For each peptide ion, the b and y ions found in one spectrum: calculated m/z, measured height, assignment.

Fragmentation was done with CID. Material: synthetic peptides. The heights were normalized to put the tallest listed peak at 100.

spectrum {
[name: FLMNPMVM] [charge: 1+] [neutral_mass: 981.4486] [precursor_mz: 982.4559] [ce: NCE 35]
m/z             norm. int. [%]  ion
===============================================
477.220         40              y4
506.243         8               b4
591.263         13              y5
603.296         5               b5
722.303         8               y6
734.336         20              b6
833.405         100             b7
}

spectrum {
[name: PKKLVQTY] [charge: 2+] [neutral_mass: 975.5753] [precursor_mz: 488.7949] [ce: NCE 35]
m/z             norm. int. [%]  ion
===============================================
182.081         23              y1
226.155         27              b2
283.129         48              y2
347.734         10              b6(2+)
354.250         11              b3
376.221         13              y6(2+)
398.258         100             b7(2+)
411.187         16              y3
440.269         7               y7(2+)
467.334         25              b4
510.256         4               y4
566.402         49              b5
623.340         5               y5
694.461         57              b6
751.435         53              y6
795.509         12              b7
879.530         12              y7
}

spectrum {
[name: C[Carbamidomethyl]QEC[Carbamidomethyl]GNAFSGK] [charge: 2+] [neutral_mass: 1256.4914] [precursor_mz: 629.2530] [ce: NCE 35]
m/z             norm. int. [%]  ion
===============================================
204.134         6               y2
289.096         26              b2
291.166         29              y3
418.139         19              b3
420.687         3               y8(2+)
438.235         32              y4
485.208         6               y9(2+)
509.272         19              y5
549.238         10              y10(2+)
578.170         16              b4
623.315         16              y6
680.336         32              y7
749.234         13              b6
820.271         13              b7
840.367         61              y8
967.340         16              b8
969.409         100             y9
1054.372        3               b9
1111.393        3               b10
}

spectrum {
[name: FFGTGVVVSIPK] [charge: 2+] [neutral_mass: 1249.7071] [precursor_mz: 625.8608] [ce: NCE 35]
m/z             norm. int. [%]  ion
===============================================
244.166         23              y2
295.144         22              b2
352.166         5               b3
357.250         7               y3
371.247         2               y7(2+)
399.758         2               y8(2+)
444.282         25              y4
450.282         3               y9(2+)
453.213         8               b4
478.792         12              y10(2+)
510.235         5               b5
543.350         24              y5
609.303         33              b6
642.419         35              y6
708.372         8               b7
741.487         16              y7
798.508         37              y8
807.440         11              b8
894.472         7               b9
899.556         10              y9
956.578         100             y10
1007.556        12              b10
1103.646        6               y11
1104.609        6               b11
}

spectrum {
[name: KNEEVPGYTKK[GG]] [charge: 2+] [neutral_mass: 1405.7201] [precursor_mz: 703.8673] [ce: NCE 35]
m/z             norm. int. [%]  ion
===============================================
243.145         3               b2
261.156         7               y1
372.188         2               b3
389.251         4               y2
453.756         1               y7(2+)
490.298         7               y3
501.230         3               b4
573.793         1               b10(2+)
582.798         12              y9(2+)
600.299         38              b5
639.820         4               y10(2+)
653.362         2               y4
697.352         1               b6
710.383         2               y5
807.436         100             y6
906.504         10              y7
917.436         6               b8
1018.484        4               b9
1035.547        4               y8
1146.579        10              b10
1164.589        5               y9
1278.632        7               y10
}

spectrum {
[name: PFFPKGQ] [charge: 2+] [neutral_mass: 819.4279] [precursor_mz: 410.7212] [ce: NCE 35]
m/z             norm. int. [%]  ion
===============================================
147.076         1               y1
204.098         1               y2
245.128         42              b2
288.661         1               y5(2+)
309.176         1               b5(2+)
332.193         8               y3
362.195         2               y6(2+)
392.197         30              b3
429.246         43              y4
576.314         100             y5
617.345         2               b5
674.366         1               b6
723.382         16              y6
}

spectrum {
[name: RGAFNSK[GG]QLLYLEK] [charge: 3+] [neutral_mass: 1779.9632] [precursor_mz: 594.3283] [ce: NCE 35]
m/z             norm. int. [%]  ion
===============================================
214.130         3               b2
273.643         3               b5(2+)
276.155         17              y2
276.655         5               y4(2+)
285.167         11              b3
333.197         3               y5(2+)
389.239         30              y3
389.739         9               y6(2+)
432.235         19              b4
438.228         13              b7(2+)
453.768         8               y7(2+)
502.257         33              b8(2+)
546.278         65              b5
552.303         76              y4
558.799         58              b9(2+)
574.837         27              y8(2+)
615.341         41              b10(2+)
618.353         40              y9(2+)
633.310         46              b6
665.387         78              y5
675.375         12              y10(2+)
696.873         40              b11(2+)
748.909         17              y11(2+)
753.415         35              b12(2+)
778.471         100             y6
784.428         3               y12(2+)
812.938         5               y13(2+)
817.936         49              b13(2+)
875.448         14              b7
906.529         79              y7
1003.507        5               b8
1116.591        1               b9
1148.667        1               y8
1229.675        2               b10
}

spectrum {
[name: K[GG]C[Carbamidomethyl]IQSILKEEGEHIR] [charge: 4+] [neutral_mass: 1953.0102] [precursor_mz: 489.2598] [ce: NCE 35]
m/z             norm. int. [%]  ion
===============================================
175.119         6               y1
185.440         2               y4(3+)
202.092         1               b2(2+)
204.447         1               y5(3+)
213.135         18              y3(2+)
247.461         2               y6(3+)
258.634         2               b3(2+)
277.656         2               y4(2+)
288.203         15              y2
306.167         28              y5(2+)
322.663         3               b4(2+)
333.174         4               y8(3+)
362.543         7               b8(3+)
366.179         4               b5(2+)
370.688         21              y6(2+)
403.176         14              b2
405.557         4               b9(3+)
408.563         12              y10(3+)
422.721         3               b6(2+)
425.262         21              y3
435.209         7               y7(2+)
437.574         17              y11(3+)
448.571         3               b10(3+)
467.578         8               b11(3+)
479.263         5               b7(2+)
480.260         38              y12(3+)
499.257         26              y8(2+)
510.592         2               b12(3+)
516.260         12              b3
517.954         24              y13(3+)
543.310         2               b8(2+)
554.305         6               y4
555.799         100             y9(2+)
571.298         36              y14(3+)
593.973         4               b14(3+)
607.832         33              b9(2+)
611.326         14              y5
612.341         35              y10(2+)
644.318         7               b4
655.857         99              y11(2+)
672.353         16              b10(2+)
700.864         6               b11(2+)
719.886         9               y12(2+)
731.350         14              b5
740.369         6               y6
765.385         8               b12(2+)
776.428         2               y13(2+)
833.914         2               b13(2+)
844.435         6               b6
856.443         11              y14(2+)
869.411         13              y7
957.519         2               b7
997.506         1               y8
}

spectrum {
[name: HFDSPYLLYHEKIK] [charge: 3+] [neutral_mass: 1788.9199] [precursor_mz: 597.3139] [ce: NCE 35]
m/z             norm. int. [%]  ion
===============================================
260.197         6               y2
285.135         20              b2
292.627         2               b5(2+)
327.700         6               y5(2+)
374.158         4               b6(2+)
388.292         6               y3
400.162         13              b3
409.232         12              y6(2+)
430.701         11              b7(2+)
465.774         14              y7(2+)
487.194         13              b4
517.334         13              y4
522.316         12              y8(2+)
568.774         4               b9(2+)
584.246         4               b5
637.304         14              b10(2+)
654.393         27              y5
695.890         25              y11(2+)
701.825         27              b11(2+)
747.310         35              b6
753.404         81              y12(2+)
765.872         41              b12(2+)
817.457         49              y6
822.414         64              b13(2+)
826.938         100             y13(2+)
860.394         34              b7
930.541         19              y7
973.478         21              b8
1043.625        5               y8
1136.541        12              b9
}

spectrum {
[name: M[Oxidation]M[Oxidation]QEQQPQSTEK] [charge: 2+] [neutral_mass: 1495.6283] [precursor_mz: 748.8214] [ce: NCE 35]
m/z             norm. int. [%]  ion
===============================================
276.155         2               y2
295.078         8               b2
345.177         2               y6(2+)
377.203         5               y3
423.137         7               b3
464.235         16              y4
552.179         15              b4
680.238         19              b5
689.346         100             y6
808.296         34              b6
817.405         14              y7
945.464         24              y8
1033.408        13              b8
1074.506        7               y9
1120.440        7               b9
1202.565        17              y10
1221.487        2               b10
}